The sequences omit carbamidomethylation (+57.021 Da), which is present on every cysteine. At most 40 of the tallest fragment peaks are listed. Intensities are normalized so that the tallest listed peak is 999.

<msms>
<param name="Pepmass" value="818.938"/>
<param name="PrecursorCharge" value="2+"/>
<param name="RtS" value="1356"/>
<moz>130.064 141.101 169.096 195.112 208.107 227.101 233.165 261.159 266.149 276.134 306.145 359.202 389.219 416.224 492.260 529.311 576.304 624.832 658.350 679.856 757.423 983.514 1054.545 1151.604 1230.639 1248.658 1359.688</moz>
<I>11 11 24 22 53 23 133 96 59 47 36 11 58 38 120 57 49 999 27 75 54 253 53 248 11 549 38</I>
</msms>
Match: LFQPPAPEVELGPSR
Estimated probability: 99%
Could also be: none found
Mods: none
Chemical formula: C75H117N19O22
Backbone bonds with an ion: 10 of 14
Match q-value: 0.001
Protein match: ADAMTS-like protein 2 (Adamtsl2, Q7TSK7)
Location: 392-406
Species: Mus musculus
Annotation:
624.832	y12^2
1248.658	y12
983.514	y9
1151.604	y11
233.165	a2
492.260	y9^2
261.159	b2
679.856	y13-18^2
266.149	internal-PPA
389.219	b3
529.311	y5
757.423	y7
1054.545	y10
576.304	y11^2
276.134	internal-FQ
416.224	y4
1359.688	y13-17
658.350	y6
169.096	internal-PA
227.101	internal-PE
195.112	internal-PP
141.101	internal-PA-28
1230.639	y12-18
359.202	y3

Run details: The sample originates from Mus musculus. Experimental condition: strain: HEK293T (expression host); material: purified recombinant ADAMTSL2-Myc-6xHis protein. For digestion, trypsin was used. Acquisition details: instrument Q Exactive, fragmentation HCD.